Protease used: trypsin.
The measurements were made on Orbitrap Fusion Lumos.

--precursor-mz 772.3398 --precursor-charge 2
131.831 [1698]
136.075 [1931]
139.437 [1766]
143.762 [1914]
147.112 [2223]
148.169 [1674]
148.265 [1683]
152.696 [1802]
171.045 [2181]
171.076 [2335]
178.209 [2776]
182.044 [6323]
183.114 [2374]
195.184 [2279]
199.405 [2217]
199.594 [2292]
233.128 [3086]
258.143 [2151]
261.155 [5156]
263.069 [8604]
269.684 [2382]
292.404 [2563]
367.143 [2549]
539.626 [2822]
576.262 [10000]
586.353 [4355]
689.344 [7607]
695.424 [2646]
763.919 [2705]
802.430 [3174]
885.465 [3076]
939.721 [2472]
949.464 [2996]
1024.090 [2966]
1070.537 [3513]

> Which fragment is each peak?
[(147.11, "y1 +K"), (261.16, "y2 +N"), (576.26, "y5 +AED"), (689.34, "y6 +I"), (802.43, "y7 +I"), (949.46, "y8 +M[Oxidation]"), (263.07, "b2 +DM[Oxidation]"), (885.47, "y8-CH4SO")]

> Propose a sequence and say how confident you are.
DM[Oxidation]FGQM[Oxidation]IIAEDNK - 99%

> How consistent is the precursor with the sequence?
Since the calculated m/z is 772.3420, the error works out to -2.8 ppm.